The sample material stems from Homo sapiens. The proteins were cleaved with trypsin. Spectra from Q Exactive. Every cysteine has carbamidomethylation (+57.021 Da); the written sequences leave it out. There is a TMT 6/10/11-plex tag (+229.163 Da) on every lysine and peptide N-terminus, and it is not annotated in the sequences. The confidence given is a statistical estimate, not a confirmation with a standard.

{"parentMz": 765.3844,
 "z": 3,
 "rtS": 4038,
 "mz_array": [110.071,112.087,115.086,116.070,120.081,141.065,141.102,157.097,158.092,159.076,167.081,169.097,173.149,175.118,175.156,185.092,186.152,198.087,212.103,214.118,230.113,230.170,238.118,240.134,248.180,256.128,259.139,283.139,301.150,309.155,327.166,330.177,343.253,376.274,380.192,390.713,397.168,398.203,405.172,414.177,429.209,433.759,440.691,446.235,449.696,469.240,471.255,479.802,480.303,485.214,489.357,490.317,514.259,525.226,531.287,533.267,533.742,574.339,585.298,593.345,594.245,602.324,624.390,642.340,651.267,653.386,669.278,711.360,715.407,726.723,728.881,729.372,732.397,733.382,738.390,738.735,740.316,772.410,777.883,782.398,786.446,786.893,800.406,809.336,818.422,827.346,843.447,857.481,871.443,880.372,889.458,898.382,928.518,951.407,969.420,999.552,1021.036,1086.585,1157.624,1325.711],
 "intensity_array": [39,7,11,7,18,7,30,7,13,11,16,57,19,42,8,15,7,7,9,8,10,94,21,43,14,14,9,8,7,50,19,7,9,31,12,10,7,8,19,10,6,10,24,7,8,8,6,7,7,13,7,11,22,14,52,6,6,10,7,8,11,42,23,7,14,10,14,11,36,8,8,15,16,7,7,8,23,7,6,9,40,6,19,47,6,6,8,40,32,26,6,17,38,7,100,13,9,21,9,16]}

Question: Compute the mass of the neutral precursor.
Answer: 2293.131 Da, the result of (m/z minus 1.00728) times 3.

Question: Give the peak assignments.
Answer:
imm R-NH3 112.087
int AS-H2O 141.065
int AP-CO 141.102
int PS-CO 157.097
y1-NH3 158.092
int AS 159.076
int PS-H2O 167.081
int AP 169.097
y1 175.118
int PS 185.092
int ASA-H2O 212.103
int AAA 214.118
int ASA 230.113
tag ion 230.170
int APS-H2O 238.118
int AAP 240.134
int APS 256.128
y2-NH3 259.139
int ASAA 301.150
int SAAP 327.166
y3-NH3 330.177
b1 397.168
int PAASA 398.203
int PAASAA 469.240
y5-NH3 514.259
b3 525.226
y5 531.287
y6-NH3 585.298
b4-H2O 594.245
y6 602.324
b6-H3PO4 642.340
b5-H2O 651.267
b5 669.278
y7 715.407
b7-H3PO4 729.372
b6 740.316
y8 786.446
b8-H3PO4 800.406
b7-H2O 809.336
b7 827.346
y9 857.481
b9-H3PO4 871.443
b8-H2O 880.372
b8 898.382
y10 928.518
b9-H2O 951.407
b9 969.420
y11 999.552
y12 1086.585
y13 1157.624
y15 1325.711

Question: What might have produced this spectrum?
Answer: S[Phospho]GASGASAAPAASAAAALAPSATR
Confidence: 98%

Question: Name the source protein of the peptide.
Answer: Centromere protein V (CENPV, Q7Z7K6), residues 18 to 41.

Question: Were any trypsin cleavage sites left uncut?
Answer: The peptide contains none.

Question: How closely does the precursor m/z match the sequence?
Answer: Computed m/z 765.3828, giving +2.1 ppm error.

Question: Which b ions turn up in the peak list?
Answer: b1, b3, b5, b6, b7, b8 and b9.